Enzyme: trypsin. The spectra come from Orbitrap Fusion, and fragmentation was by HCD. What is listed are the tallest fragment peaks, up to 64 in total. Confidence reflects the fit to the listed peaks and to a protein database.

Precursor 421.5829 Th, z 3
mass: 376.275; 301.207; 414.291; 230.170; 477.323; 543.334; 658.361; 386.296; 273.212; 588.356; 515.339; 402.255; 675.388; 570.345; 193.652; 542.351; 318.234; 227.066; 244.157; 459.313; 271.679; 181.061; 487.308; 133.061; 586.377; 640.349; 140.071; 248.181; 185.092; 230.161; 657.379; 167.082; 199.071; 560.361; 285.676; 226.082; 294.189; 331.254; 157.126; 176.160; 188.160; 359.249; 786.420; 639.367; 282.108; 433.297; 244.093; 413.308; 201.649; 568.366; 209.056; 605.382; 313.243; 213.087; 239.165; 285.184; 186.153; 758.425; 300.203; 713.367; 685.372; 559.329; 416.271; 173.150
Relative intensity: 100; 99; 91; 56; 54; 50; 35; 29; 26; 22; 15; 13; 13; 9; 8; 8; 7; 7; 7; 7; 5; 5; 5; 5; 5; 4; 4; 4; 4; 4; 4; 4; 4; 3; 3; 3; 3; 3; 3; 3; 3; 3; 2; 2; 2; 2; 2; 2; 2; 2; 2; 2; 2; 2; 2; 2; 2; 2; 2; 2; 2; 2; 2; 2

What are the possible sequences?
(tmt)-AIEDQTK(tmt), probability 95%

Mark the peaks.
376.275 (y(1)), 477.323 (y(2)), 239.165 (y(2) 2+), 605.382 (y(3)), 301.207 (b(1)), 414.291 (b(2)), 543.334 (b(3)), 658.361 (b(4)), 786.420 (b(5)), 359.249 (y(1)-NH3), 459.313 (y(2)-H2O), 230.161 (y(2)-H2O 2+), 588.356 (y(3)-NH3), 294.189 (y(3)-H2O 2+), 640.349 (b(4)-H2O), 273.212 (a(1)), 386.296 (a(2)), 515.339 (a(3)), 758.425 (a(5)), 244.093 (int DQ), 230.170 (cleaved tag)

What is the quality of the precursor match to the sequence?
Calculation gives m/z 421.5834, hence an error of -1.2 ppm.

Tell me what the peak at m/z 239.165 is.
Peak m/z 239.165 -> y(2) 2+: the last 2 residues (TK), charge 2+.